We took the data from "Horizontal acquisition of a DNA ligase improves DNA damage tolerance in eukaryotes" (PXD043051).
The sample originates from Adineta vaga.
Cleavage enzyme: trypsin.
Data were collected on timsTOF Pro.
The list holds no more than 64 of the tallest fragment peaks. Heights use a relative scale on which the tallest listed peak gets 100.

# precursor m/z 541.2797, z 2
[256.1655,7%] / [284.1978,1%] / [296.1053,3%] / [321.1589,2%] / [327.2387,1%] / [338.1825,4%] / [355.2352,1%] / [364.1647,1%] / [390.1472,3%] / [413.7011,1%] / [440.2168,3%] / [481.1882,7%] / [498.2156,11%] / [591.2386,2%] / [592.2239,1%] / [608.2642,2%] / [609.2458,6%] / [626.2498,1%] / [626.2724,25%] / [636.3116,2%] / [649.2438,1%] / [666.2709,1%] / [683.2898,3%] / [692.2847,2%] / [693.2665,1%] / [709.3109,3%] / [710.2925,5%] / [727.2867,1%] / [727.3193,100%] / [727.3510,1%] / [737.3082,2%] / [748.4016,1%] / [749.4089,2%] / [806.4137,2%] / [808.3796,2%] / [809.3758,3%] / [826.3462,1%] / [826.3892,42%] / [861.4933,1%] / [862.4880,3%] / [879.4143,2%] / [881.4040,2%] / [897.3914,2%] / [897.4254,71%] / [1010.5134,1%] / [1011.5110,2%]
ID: ALAVTQC[Carbamidomethyl]YR
Match probability: 99%
Elemental formula: C46H76N14O14S; Theoretical neutral mass: 1080.5386 Da; Precursor mass error: +5.8 ppm; Share of listed intensity explained: 89%; Precursor neutral mass: 1080.545 Da
Ion assignments: 256.17 b3; 284.20 int. LAV; 321.16 y2-NH3; 327.24 a4; 338.18 y2; 355.24 b4; 364.16 y5(2+); 390.15 int. TQC[Carbamidomethyl]; 413.70 y6(2+); 440.22 y7-H2O(2+); 481.19 y3-NH3; 498.22 y3; 608.26 y4-H2O; 609.25 y4-NH3; 626.27 y4; 709.31 y5-H2O; 710.29 y5-NH3; 727.32 y5; 727.35 b7-NH3; 808.38 y6-H2O; 826.39 y6; 879.41 y7-H2O; 897.43 y7; 1010.51 y8